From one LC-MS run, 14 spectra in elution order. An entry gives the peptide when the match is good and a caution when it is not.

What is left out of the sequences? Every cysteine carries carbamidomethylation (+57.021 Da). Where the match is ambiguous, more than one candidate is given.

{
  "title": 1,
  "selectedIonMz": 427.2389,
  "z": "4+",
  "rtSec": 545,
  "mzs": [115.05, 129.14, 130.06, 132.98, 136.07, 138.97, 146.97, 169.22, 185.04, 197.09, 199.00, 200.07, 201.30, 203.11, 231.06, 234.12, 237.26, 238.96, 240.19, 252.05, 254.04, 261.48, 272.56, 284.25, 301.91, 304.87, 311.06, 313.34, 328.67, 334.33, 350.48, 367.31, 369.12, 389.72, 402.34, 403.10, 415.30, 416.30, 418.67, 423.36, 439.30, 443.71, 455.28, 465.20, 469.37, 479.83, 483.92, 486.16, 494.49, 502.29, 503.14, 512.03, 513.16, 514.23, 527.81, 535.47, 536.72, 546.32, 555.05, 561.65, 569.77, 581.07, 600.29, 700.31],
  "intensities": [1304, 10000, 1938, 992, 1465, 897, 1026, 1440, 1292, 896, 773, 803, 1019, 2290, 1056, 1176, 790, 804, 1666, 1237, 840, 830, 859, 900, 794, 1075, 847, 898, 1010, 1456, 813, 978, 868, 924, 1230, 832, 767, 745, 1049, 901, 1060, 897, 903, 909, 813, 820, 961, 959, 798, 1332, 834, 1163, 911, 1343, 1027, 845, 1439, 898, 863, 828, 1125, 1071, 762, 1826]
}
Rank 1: KQHTGLKPGVNSGPASK (high, 99%)
Calculated monoisotopic mass: 1704.9271 Da
Intensity explained: 20%
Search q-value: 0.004
Protein match: Mediator of RNA polymerase II transcription subunit 1 (MED1, Q9VP05)
Position in protein: 1227-1243
Fragment matches: 129.14 -> b2++ or y1-H2O, 146.97 -> y1, 234.12 -> y2, 402.34 -> y4, 546.32 -> y6, 581.07 -> b11++

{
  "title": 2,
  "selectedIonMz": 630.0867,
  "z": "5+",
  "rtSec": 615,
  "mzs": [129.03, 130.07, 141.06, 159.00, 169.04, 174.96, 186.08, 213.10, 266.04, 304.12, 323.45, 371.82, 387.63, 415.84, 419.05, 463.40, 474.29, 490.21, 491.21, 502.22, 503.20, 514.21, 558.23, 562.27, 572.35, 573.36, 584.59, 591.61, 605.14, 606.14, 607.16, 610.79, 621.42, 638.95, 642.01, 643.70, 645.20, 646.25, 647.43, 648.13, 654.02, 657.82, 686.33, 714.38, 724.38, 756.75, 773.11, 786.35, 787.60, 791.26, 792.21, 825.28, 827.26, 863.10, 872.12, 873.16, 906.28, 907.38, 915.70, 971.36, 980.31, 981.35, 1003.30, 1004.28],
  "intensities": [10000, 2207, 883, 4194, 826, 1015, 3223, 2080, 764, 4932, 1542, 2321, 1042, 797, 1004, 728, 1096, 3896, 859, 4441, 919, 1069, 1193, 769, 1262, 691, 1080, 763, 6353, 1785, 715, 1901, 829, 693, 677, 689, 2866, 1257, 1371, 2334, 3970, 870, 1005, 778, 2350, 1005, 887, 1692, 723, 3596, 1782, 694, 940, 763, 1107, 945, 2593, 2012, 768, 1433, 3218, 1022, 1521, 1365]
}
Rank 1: GKPPAHAGGGPPSQQQHHSASEPDWDADER (fairly high, 90%)
Calculated monoisotopic mass: 3145.3986 Da
Intensity explained: 38%
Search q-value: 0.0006
Protein match: Fl(2)d-associated complex component (Flacc, Q9VWN4)
Position in protein: 561-590
Fragment matches: 159.00 -> imm. W, 169.04 -> b2-NH3, 174.96 -> y1, 186.08 -> b2, 266.04 -> b3-NH3, 304.12 -> y2, 415.84 -> b10++, 419.05 -> y3, 490.21 -> y4, 491.21 -> y4 M+1, 502.22 -> y8++, 605.14 -> y5, 606.14 -> y5 M+1, 791.26 -> y6, 792.21 -> y6 M+1, 906.28 -> y7, 1003.30 -> y8

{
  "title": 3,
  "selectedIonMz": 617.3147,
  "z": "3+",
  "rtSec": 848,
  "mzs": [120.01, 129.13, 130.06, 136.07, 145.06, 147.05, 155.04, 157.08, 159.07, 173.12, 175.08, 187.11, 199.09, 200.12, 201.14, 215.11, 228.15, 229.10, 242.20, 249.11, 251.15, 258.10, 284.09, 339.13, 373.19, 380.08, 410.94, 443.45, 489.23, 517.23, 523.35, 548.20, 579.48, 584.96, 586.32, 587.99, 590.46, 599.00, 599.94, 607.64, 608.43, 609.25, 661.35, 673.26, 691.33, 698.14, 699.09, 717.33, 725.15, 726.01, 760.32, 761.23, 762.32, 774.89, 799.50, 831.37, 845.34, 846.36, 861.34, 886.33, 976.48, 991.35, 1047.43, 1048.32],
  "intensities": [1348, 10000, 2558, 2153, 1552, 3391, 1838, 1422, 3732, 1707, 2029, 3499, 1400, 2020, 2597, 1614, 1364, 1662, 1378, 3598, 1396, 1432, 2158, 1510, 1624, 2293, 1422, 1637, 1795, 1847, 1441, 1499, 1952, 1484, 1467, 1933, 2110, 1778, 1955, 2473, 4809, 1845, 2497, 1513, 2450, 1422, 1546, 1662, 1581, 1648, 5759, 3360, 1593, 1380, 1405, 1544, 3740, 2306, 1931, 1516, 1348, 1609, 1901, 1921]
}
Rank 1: EKDIIIMSCVRSNER (low, 45%) / TPMKSSKTDLQGSASPSK (very low, 15%)
Fragment matches (best match): 157.08 -> y1-H2O, 175.08 -> y1, 187.11 -> b3++, 258.10 -> b2, 373.19 -> b3, 661.35 -> y5, 673.26 -> b11++, 717.33 -> b12++, 760.32 -> y6, 761.23 -> y6 M+1

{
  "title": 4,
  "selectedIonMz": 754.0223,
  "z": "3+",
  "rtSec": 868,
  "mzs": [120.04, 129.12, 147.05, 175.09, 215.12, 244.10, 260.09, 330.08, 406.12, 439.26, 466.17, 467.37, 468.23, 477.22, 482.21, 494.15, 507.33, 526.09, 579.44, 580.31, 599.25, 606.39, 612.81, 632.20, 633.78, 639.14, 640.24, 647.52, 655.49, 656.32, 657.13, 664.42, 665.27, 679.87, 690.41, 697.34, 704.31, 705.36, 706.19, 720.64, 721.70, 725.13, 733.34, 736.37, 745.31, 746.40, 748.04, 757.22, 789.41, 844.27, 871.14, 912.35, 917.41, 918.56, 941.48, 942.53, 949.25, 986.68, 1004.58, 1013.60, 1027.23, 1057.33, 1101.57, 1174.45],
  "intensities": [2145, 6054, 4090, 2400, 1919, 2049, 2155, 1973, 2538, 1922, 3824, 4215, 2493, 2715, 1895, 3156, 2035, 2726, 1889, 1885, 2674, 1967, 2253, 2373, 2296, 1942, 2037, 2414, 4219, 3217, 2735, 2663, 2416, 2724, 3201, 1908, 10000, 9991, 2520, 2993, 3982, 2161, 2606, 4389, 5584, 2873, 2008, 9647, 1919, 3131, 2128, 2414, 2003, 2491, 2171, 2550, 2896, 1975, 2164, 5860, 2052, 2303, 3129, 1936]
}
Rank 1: LEEHQSSTCSPSNLNVTATGK (fairly high, 90%)
Calculated monoisotopic mass: 2259.0437 Da
Intensity explained: 18%
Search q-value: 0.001
Protein match: Protein HIRA homolog (Hira, O17468)
Position in protein: 536-556
Fragment matches: 129.12 -> y1-H2O, 147.05 -> y1, 215.12 -> a2, 406.12 -> b7++, 477.22 -> y5, 690.41 -> y7, 748.04 -> parent-H2O+++, 912.35 -> b8, 917.41 -> y9, 1004.58 -> y10, 1057.33 -> b20++, 1101.57 -> y11

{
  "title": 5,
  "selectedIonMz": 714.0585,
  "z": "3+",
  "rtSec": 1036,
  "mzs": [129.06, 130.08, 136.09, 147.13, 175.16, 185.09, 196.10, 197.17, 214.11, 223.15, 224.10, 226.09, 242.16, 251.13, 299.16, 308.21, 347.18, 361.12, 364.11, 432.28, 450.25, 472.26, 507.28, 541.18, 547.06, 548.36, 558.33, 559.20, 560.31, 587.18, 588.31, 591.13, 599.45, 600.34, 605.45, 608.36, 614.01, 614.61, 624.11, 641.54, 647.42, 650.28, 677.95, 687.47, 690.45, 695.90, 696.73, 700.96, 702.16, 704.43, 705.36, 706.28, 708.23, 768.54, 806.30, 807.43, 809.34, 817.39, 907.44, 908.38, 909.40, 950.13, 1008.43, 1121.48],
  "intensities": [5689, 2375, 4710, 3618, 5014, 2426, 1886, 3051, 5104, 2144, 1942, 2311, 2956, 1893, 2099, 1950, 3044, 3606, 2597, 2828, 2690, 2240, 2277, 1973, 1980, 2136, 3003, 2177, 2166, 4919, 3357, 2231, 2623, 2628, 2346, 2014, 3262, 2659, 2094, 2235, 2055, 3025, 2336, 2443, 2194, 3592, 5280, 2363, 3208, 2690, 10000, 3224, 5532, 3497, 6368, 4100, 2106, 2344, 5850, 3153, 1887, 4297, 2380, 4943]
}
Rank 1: QIILHPQSNTTTTGTTVTVK (high, 99%)
Calculated monoisotopic mass: 2139.1535 Da
Intensity explained: 38%
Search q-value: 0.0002
Fragment matches: 129.06 -> y1-H2O, 147.13 -> y1, 214.11 -> a2, 242.16 -> b2, 347.18 -> y3, 450.25 -> b4-H2O, 605.45 -> b5, 608.36 -> b11-H2O++, 705.36 -> y7, 706.28 -> y7 M+1, 708.23 -> parent-H2O+++, 768.54 -> y15++, 806.30 -> y8, 807.43 -> y8 M+1, 907.44 -> y9, 908.38 -> y9 M+1, 950.13 -> y18++, 1008.43 -> y10

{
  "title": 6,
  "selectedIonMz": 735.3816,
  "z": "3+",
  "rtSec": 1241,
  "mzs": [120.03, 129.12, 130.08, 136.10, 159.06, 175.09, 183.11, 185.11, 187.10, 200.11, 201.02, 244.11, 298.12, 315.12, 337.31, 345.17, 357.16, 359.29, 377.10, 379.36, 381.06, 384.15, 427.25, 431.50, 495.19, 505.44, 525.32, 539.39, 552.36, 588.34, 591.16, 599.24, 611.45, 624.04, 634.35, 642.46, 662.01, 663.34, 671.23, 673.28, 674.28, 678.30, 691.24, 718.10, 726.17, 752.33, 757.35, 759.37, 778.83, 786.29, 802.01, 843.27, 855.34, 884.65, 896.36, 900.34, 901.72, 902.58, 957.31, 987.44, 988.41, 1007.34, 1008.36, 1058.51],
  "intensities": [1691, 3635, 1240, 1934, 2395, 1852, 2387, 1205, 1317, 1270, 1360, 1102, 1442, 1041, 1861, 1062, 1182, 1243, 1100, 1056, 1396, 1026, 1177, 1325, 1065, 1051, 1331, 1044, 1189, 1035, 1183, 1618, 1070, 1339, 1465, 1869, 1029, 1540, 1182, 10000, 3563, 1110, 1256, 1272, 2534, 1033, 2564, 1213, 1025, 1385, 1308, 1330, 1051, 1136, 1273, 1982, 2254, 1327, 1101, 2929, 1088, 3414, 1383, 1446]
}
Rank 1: KVEYNTGSQPLSNLPLSNSR (high, 99%)
Calculated monoisotopic mass: 2203.1233 Da
Intensity explained: 38%
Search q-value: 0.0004
Protein match: Serine/threonine-protein kinase CG17528 (CG17528, Q7PLI7)
Position in protein: 240-259
Fragment matches: 136.10 -> imm. Y, 175.09 -> y1, 200.11 -> a2, 244.11 -> y2-H2O, 337.31 -> y6++, 357.16 -> b3, 599.24 -> y11++, 634.35 -> b5, 663.34 -> y12++, 673.28 -> y6, 674.28 -> y6 M+1, 786.29 -> y7, 900.34 -> y8, 987.44 -> y9, 988.41 -> y9 M+1, 1007.34 -> b9, 1008.36 -> b9 M+1

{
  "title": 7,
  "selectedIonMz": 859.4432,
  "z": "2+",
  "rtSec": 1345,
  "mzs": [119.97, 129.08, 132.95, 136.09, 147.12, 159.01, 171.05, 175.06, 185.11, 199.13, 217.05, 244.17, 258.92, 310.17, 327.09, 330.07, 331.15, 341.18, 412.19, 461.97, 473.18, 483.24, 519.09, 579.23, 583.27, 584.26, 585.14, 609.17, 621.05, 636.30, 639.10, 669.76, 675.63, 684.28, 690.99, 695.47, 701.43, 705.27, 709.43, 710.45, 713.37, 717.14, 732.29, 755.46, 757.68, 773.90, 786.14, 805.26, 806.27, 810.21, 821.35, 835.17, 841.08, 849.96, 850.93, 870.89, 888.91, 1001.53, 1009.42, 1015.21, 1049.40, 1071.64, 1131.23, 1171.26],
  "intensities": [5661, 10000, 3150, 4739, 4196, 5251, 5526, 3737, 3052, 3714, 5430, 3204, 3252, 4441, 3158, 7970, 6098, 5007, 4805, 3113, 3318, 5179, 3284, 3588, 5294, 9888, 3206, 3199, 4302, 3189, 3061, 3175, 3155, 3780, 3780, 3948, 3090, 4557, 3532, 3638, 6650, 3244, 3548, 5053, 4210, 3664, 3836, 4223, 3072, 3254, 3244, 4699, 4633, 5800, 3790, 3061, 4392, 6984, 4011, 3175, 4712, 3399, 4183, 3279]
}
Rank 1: SEIVCQNTENLVAIK (fairly high, 90%)
Calculated monoisotopic mass: 1716.8716 Da
Intensity explained: 14%
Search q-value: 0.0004
Protein match: DNA-directed RNA polymerase I subunit RPA1 (RpI1, P91875)
Position in protein: 144-158
Fragment matches: 129.08 -> y1-H2O, 147.12 -> y1, 217.05 -> b2, 330.07 -> b3, 717.14 -> b6, 1001.53 -> y9

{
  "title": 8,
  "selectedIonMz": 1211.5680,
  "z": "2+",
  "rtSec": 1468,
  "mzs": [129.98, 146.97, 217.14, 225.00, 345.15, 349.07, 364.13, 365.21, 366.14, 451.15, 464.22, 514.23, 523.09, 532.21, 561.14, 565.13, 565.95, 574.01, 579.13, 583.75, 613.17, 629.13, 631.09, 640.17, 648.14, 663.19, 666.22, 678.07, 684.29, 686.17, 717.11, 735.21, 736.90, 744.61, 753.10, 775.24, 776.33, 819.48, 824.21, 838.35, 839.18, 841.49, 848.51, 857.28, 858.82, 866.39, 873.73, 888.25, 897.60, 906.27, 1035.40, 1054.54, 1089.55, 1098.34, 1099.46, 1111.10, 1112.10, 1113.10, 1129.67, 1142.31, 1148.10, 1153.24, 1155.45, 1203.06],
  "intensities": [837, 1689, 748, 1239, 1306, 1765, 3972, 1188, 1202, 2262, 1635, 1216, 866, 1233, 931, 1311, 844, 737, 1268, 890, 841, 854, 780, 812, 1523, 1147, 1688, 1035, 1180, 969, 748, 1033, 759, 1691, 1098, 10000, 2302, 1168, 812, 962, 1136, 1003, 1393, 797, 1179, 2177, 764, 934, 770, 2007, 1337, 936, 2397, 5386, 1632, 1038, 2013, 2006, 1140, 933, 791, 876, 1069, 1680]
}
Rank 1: ILHSQSSLGMTTMEMPLTDSDK (high, 99%)
Calculated monoisotopic mass: 2421.1226 Da
Intensity explained: 49%
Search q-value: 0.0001
Protein match: Integrator complex subunit 2 (IntS2, Q9VX31)
Position in protein: 1052-1073
Fragment matches: 129.98 -> y1-NH3, 146.97 -> y1, 349.07 -> y3, 364.13 -> b3, 365.21 -> b3 M+1, 451.15 -> b4, 464.22 -> y4, 561.14 -> b5-H2O, 565.13 -> y5, 579.13 -> b5, 666.22 -> b6, 735.21 -> b7-H2O, 775.24 -> y7, 776.33 -> y7 M+1, 838.35 -> a8, 866.39 -> b8, 906.27 -> y8 or b9-NH3, 1035.40 -> y9, 1054.54 -> b10, 1098.34 -> y20++, 1155.45 -> b11

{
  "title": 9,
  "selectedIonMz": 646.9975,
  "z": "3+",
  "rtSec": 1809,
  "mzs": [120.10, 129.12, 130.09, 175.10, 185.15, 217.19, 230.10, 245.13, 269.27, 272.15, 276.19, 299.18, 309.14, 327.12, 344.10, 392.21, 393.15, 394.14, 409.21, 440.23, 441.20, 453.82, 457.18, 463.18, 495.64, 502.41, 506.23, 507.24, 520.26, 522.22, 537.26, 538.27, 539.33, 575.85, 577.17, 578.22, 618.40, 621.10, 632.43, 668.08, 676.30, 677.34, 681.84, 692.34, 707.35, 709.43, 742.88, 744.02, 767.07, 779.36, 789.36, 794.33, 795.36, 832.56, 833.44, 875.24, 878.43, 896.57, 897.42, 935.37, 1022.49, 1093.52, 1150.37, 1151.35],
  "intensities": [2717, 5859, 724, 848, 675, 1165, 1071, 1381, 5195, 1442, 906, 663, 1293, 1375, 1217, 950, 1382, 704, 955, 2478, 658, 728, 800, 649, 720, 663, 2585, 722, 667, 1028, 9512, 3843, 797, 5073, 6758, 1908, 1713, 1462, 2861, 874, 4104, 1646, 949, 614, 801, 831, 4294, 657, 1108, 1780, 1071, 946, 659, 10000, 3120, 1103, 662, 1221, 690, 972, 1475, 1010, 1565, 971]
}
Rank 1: FKMDRLDEDIVALMSR (high, 99%)
Calculated monoisotopic mass: 1937.9703 Da
Intensity explained: 43%
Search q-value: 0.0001
Protein match: DNA topoisomerase 2 (Top2, P15348)
Position in protein: 207-222
Fragment matches: 120.10 -> imm. F, 175.10 -> y1, 276.19 -> b2, 393.15 -> y3, 453.82 -> b7++, 506.23 -> y4, 507.24 -> y4 M+1, 522.22 -> b4, 575.85 -> b9++, 577.17 -> y5, 578.22 -> y5 M+1, 632.43 -> b10++, 676.30 -> y6, 677.34 -> y6 M+1, 681.84 -> b11++, 709.43 -> y12++, 767.07 -> y13++, 789.36 -> y7, 832.56 -> y14++, 878.43 -> a7, 896.57 -> y15++, 1150.37 -> b9, 1151.35 -> b9 M+1

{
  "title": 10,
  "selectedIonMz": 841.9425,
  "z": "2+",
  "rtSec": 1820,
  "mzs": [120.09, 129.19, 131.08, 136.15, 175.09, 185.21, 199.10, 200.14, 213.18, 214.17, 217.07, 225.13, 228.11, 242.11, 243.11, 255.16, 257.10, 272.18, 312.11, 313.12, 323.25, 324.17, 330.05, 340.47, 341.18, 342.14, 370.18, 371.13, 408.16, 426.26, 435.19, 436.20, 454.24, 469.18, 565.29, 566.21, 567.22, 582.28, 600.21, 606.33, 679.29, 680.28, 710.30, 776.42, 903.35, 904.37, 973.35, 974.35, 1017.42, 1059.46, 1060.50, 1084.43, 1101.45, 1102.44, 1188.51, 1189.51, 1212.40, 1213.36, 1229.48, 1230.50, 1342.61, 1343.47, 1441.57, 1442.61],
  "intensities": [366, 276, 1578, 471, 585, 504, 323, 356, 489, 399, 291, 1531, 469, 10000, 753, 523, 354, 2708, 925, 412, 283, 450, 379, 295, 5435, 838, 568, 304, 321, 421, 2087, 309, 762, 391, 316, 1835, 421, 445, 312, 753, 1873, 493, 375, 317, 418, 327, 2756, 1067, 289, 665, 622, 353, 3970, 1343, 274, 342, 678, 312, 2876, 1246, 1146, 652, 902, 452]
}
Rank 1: LQVLQQMYIMYPR (high, 99%)
Calculated monoisotopic mass: 1681.8684 Da
Intensity explained: 76%
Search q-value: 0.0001
Protein match: Integrator complex subunit 1 (IntS1, Q9W1C5)
Position in protein: 1621-1633
Fragment matches: 136.15 -> imm. Y, 175.09 -> y1, 225.13 -> b2-NH3, 242.11 -> b2, 255.16 -> y2-NH3, 272.18 -> y2, 323.25 -> b3-H2O, 324.17 -> b3-NH3, 341.18 -> b3, 426.26 -> a4, 435.19 -> y3, 454.24 -> b4, 565.29 -> b5-NH3, 566.21 -> y4, 567.22 -> y4 M+1, 582.28 -> b5, 679.29 -> y5, 680.28 -> y5 M+1, 710.30 -> b6, 973.35 -> y7, 974.35 -> y7 M+1, 1084.43 -> y8-NH3, 1101.45 -> y8, 1102.44 -> y8 M+1, 1212.40 -> y9-NH3, 1213.36 -> y9-NH3 M+1, 1229.48 -> y9, 1230.50 -> y9 M+1, 1342.61 -> y10, 1343.47 -> y10 M+1, 1441.57 -> y11, 1442.61 -> y11 M+1

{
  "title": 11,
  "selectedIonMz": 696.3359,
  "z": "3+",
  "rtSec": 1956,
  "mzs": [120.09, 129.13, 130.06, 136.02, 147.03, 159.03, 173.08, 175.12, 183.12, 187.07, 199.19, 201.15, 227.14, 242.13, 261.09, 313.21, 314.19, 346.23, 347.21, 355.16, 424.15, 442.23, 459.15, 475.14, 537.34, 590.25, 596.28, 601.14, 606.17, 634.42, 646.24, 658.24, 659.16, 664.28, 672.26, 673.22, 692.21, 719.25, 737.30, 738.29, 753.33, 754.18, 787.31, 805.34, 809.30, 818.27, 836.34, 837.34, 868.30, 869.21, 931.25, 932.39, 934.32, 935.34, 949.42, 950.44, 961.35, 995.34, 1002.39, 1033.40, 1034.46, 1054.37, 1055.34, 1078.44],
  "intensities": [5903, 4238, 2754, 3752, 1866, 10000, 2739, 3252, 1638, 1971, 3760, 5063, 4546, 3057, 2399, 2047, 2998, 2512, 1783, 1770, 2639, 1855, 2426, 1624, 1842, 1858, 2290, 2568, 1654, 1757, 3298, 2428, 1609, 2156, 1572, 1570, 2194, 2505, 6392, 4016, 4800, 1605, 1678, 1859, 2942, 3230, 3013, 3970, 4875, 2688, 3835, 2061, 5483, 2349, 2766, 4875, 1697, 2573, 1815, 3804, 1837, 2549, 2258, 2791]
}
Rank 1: KPSPFTFEVWDFMQEAK (high, 99%)
Calculated monoisotopic mass: 2085.9870 Da
Intensity explained: 35%
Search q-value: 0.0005
Fragment matches: 120.09 -> imm. F, 129.13 -> y1-H2O, 147.03 -> y1, 159.03 -> imm. W, 313.21 -> b3, 475.14 -> y4, 606.17 -> y5, 658.24 -> b6, 753.33 -> y6, 754.18 -> y6 M+1, 787.31 -> b7-H2O, 805.34 -> b7, 868.30 -> y7, 869.21 -> y7 M+1, 931.25 -> y15++, 934.32 -> b8, 1033.40 -> b9, 1034.46 -> b9 M+1, 1054.37 -> y8

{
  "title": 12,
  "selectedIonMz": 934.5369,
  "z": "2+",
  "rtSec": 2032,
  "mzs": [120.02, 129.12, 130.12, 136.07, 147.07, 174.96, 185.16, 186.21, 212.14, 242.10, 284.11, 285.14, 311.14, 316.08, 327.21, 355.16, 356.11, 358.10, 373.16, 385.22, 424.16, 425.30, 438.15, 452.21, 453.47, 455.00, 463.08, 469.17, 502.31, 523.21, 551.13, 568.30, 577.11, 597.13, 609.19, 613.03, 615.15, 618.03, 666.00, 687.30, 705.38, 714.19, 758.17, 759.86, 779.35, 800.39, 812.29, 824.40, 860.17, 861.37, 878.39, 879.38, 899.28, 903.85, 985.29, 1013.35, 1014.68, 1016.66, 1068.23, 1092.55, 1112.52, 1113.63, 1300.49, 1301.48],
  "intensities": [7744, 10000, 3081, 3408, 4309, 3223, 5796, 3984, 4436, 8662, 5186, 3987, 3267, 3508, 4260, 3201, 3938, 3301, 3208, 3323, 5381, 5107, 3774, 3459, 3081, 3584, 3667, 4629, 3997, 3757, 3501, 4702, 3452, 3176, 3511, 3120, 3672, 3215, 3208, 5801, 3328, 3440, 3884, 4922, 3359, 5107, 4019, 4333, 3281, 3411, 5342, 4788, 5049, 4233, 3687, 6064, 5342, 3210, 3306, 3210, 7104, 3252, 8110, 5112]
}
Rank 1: LAGLNVGMVNVINAEIIK (high, 99%)
Calculated monoisotopic mass: 1867.0601 Da
Intensity explained: 28%
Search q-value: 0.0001
Protein match: Protein Gawky (gw, Q8SY33)
Position in protein: 532-549
Fragment matches: 147.07 -> y1, 185.16 -> b2, 242.10 -> b3, 355.16 -> b4, 373.16 -> y3, 452.21 -> b5-NH3, 469.17 -> b5, 502.31 -> y4, 568.30 -> b6, 687.30 -> y6, 800.39 -> y7, 1112.52 -> y10, 1113.63 -> y10 M+1, 1300.49 -> y12, 1301.48 -> y12 M+1

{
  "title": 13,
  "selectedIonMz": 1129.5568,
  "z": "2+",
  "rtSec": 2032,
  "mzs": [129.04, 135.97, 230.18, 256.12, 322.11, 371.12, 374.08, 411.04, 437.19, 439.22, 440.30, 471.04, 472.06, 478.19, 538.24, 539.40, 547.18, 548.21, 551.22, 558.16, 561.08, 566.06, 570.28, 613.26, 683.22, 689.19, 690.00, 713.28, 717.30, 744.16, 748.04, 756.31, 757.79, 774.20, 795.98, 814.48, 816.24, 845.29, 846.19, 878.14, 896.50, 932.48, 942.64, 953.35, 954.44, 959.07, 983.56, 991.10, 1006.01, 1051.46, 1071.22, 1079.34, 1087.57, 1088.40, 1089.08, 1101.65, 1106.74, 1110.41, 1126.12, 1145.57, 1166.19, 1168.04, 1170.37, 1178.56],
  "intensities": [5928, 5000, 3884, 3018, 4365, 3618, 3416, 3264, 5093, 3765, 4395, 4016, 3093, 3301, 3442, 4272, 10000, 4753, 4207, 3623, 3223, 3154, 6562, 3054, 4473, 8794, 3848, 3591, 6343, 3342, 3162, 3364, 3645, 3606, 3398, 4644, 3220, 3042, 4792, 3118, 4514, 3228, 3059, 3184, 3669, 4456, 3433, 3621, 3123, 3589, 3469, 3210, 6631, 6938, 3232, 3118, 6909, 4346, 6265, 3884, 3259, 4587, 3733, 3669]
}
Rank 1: TGYFNPSNTVAFLEGLPSSTR (fairly high, 90%)
Calculated monoisotopic mass: 2257.1015 Da
Intensity explained: 16%
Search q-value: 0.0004
Protein match: Activated Cdc42 kinase-like (Ack-like, Q9I7F7)
Position in protein: 447-467
Fragment matches: 135.97 -> imm. Y, 322.11 -> b3, 547.18 -> y5, 548.21 -> y5 M+1, 717.30 -> y7, 846.19 -> y8, 1106.74 -> y10

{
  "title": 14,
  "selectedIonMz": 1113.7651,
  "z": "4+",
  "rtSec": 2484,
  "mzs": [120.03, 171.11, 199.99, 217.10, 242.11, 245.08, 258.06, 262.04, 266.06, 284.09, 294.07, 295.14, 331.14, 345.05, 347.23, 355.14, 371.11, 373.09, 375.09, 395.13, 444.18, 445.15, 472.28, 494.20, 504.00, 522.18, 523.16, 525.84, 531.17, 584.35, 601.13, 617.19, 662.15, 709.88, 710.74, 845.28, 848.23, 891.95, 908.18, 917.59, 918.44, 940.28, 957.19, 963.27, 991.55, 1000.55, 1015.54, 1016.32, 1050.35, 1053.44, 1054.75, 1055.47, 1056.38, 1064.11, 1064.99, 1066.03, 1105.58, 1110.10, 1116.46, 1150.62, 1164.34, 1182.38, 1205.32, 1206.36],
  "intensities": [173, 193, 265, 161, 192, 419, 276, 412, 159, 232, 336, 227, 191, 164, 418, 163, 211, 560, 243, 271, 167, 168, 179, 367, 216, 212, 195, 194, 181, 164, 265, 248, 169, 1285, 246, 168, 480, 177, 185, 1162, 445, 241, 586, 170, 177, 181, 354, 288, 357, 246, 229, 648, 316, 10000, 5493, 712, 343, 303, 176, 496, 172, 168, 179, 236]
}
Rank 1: GFGLFSSDELQDIDEQMLQATPPVPTNSLASLSDWMCHSK (fairly high, 90%)
Calculated monoisotopic mass: 4451.0396 Da
Intensity explained: 45%
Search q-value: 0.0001
Protein match: Integrator complex subunit 8 (IntS8, A1ZAK1)
Position in protein: 486-525
Fragment matches: 262.04 -> b3, 371.11 -> y3, 375.09 -> b4, 494.20 -> a5, 522.18 -> b5, 709.88 -> y19+++, 848.23 -> y6, 917.59 -> y16++, 940.28 -> b9, 1050.35 -> y8, 1053.44 -> b10, 1064.11 -> y19++, 1105.58 -> y20-H2O++

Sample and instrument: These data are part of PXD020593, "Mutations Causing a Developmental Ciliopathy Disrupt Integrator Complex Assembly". Species in the dataset: Drosophila melanogaster and Homo sapiens. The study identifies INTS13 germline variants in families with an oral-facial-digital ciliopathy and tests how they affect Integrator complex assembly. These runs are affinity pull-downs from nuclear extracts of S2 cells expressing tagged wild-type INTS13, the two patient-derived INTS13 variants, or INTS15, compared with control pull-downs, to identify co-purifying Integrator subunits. Digested with trypsin. For these measurements the instrument was Orbitrap Fusion. The fragment scans are low resolution (about ±0.5 m/z).